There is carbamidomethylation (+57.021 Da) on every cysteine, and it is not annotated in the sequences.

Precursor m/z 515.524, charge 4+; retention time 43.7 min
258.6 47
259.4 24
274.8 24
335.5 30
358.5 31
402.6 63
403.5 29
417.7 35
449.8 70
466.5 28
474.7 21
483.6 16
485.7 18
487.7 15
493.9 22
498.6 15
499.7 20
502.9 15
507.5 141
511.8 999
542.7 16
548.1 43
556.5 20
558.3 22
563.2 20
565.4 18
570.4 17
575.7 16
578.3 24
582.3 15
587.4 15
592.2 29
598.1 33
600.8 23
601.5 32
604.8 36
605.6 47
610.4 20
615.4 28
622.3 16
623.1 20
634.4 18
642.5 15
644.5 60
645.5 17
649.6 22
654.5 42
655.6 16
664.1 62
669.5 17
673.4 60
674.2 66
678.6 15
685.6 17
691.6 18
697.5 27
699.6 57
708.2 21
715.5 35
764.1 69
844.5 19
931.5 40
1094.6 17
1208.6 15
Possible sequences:
1. QMKNIVHNYSEAEIKVR 0.99
Elemental formula: C89H147N27O27S
Monoisotopic mass: 2058.0680 Da
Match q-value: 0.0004
Taxon: Pogona vitticeps
Precursor neutral mass: 2058.067 Da
Ions assigned:
644.5: y5
548.1: y9 2+
931.5: y8
604.8: y10 2+
715.5: y6
466.5: y8 2+
615.4: b5
645.5: y5 13C

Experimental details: Taxon: Pogona vitticeps. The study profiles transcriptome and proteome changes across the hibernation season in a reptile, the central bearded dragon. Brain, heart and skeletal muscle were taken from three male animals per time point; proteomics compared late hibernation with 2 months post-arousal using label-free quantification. The digestion used trypsin. Instrument | Orbitrap Fusion Lumos. Low-resolution MS/MS; allow 0.5 m/z on fragment masses.